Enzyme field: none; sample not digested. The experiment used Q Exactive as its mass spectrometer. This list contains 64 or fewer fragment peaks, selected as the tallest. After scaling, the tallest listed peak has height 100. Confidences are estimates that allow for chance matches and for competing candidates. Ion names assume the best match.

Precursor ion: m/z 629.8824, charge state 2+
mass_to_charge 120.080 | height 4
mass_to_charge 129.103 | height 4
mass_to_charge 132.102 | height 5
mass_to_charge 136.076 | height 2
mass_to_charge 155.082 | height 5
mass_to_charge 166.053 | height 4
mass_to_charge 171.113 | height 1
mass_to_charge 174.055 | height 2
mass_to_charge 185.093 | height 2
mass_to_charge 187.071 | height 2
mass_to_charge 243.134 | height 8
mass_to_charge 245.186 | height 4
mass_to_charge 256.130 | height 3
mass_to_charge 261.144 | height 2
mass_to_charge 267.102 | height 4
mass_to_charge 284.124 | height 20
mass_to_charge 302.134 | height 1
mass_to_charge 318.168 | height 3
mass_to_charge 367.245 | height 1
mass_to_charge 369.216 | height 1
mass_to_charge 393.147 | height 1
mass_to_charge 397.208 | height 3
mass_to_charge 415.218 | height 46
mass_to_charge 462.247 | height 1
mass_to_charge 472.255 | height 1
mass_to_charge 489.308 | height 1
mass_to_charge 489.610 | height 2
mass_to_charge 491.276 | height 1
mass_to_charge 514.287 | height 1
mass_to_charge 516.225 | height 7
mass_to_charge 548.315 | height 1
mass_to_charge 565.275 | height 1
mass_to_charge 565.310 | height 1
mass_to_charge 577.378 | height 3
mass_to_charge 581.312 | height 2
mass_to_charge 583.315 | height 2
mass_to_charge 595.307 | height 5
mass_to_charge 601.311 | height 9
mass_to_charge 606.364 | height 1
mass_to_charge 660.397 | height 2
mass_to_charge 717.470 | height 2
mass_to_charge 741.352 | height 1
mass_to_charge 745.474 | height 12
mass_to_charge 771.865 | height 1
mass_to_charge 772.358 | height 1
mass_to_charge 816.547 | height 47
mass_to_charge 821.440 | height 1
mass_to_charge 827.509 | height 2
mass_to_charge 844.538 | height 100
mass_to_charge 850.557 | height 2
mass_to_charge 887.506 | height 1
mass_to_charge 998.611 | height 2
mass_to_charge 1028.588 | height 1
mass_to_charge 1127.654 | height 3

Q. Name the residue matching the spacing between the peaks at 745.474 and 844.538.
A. The gap amounts to 99.064; the matching residue is valine (V) at residue mass 99.068.

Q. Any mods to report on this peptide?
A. No, none.

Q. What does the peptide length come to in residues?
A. Peptide length = 12 residues.

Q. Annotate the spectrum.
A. y1 +L (132.102); y2 +E (261.144); y3 +G (318.168); y4 +P (415.218); y5 +V (514.287); b3 +LPR (367.245); b5 +PL (577.378); b7 +PA (745.474); b8 +V (844.538); b10 +PG (998.611); b11 +E (1127.654); y2-H2O (243.134); y4-H2O (397.208); b8-NH3 (827.509); a8 (816.547); PG internal (155.082); AV internal (171.113); GE internal (187.071); PGE internal (284.124)

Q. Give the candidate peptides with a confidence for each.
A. LPRPLPAVPGEL
Confidence: secure, 99%